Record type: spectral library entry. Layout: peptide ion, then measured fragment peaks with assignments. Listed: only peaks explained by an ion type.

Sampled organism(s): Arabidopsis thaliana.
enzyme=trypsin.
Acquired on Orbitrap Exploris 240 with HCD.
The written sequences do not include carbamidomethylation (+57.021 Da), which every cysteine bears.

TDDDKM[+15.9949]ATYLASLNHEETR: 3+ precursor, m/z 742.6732
110.071(322) [H immonium]
112.087(472) [R-NH3 immonium]
129.114(296) [R immonium]
136.076(972) [Y immonium]
157.109(647) [y1-H2O]
175.119(1000) [y1]
217.082(311) [b2]
276.169(642) [y2]
336.160(318) [y5(2+)]
393.180(211) [y6(2+)]
447.137(223) [b4]
528.753(250) [y9(2+)]
534.254(329) [y4]
671.305(531) [y5]
736.994(303) [parent-NH3(3+)]
785.350(801) [y6]
898.436(295) [y7]
985.474(918) [y8]
1056.523(862) [y9]
Estimated confidence: confident

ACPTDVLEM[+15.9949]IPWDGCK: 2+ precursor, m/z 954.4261
129.103(37) [y1-H2O]
130.087(24) [y1-NH3]
133.044(26) [C(cam) immonium]
147.113(53) [y1]
171.113(76) [PT-CO internal]
199.108(83) [PT internal]
204.081(123) [a2]
232.076(273) [b2]
296.126(55) [PTD-H2O internal]
307.145(34) [y2]
314.136(309) [PTD internal]
364.166(181) [y3]
390.169(38) [LEM[+15.9949] internal]
399.166(43) [PWD internal]
413.204(190) [PTDV internal]
474.164(34) [CPTD internal]
479.191(121) [y4]
503.254(21) [LEM[+15.9949]I internal]
526.288(92) [PTDVL internal]
545.200(32) [b5]
626.260(26) [b6-H2O]
644.273(72) [b6]
655.330(63) [PTDVLE internal]
665.269(49) [y5]
744.317(60) [y6-H2O]
757.363(34) [b7]
762.327(1000) [y6]
806.892(53) [y14-CH4SO(2+)]
829.885(38) [y14-H2O(2+)]
838.890(173) [y14(2+)]
875.410(135) [y7]
886.397(27) [b8]
958.448(50) [y8-CH4SO]
1022.447(130) [y8]
1033.433(31) [b9]
1087.493(84) [y9-CH4SO]
1133.475(39) [y9-H2O]
1146.517(20) [b10]
1151.492(199) [y9]
1200.581(84) [y10-CH4SO]
1264.573(223) [y10]
1299.640(23) [y11-CH4SO]
1363.648(65) [y11]
1478.675(72) [y12]
1579.735(30) [y13]
1612.779(52) [y14-CH4SO]
1676.779(113) [y14]
Estimated confidence: confident

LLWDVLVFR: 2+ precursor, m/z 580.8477
120.081(420) [F immonium]
159.092(688) [W immonium]
175.120(241) [y1]
199.181(880) [a2]
227.176(264) [b2]
302.116(140) [WD internal]
305.163(36) [y2-NH3]
322.190(96) [y2]
401.184(75) [WDV internal]
415.201(44) [LWD internal]
421.258(106) [y3]
459.246(168) [y7-NH3(2+)]
534.341(250) [y4]
633.411(371) [y5]
748.438(526) [y6]
934.516(1000) [y7]
1047.592(111) [y8]
Estimated confidence: confident